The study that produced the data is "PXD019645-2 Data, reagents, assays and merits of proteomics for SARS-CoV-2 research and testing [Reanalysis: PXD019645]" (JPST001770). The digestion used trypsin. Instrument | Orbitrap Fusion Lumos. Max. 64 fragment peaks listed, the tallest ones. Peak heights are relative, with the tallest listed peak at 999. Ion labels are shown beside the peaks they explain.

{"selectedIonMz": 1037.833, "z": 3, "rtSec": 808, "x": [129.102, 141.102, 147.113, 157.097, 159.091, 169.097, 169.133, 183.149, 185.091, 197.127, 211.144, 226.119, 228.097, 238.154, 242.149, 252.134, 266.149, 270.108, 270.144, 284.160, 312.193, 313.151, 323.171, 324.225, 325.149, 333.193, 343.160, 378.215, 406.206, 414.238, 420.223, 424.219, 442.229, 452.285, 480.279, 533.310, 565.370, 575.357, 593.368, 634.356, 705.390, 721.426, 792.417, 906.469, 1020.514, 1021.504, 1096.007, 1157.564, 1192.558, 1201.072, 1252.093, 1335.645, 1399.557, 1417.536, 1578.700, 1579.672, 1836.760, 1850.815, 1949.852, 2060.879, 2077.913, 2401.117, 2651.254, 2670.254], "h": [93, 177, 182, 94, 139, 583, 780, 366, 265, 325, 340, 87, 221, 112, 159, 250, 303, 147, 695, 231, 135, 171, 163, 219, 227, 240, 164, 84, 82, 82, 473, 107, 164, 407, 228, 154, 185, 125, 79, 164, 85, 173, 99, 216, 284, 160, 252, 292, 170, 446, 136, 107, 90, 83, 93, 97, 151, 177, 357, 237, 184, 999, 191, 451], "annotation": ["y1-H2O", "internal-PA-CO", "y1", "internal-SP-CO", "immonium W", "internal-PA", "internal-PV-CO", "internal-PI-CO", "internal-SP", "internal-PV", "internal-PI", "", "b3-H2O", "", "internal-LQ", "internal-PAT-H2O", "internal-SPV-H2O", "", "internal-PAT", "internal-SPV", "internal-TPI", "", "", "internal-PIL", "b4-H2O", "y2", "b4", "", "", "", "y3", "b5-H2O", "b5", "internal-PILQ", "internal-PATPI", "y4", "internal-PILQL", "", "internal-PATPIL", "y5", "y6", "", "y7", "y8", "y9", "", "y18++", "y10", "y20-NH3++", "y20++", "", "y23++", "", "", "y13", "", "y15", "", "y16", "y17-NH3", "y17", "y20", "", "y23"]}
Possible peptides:
- ASSPVPATPILQLEEC[+57.0215]C[+57.0215]THNNSATLSWK (prob. 0.99)
Calculated monoisotopic mass: 3110.4801 Da
Observed mass: 3110.477 Da
Order taken from the database: A1-P4, P6-T8, P9-I10, C16-T18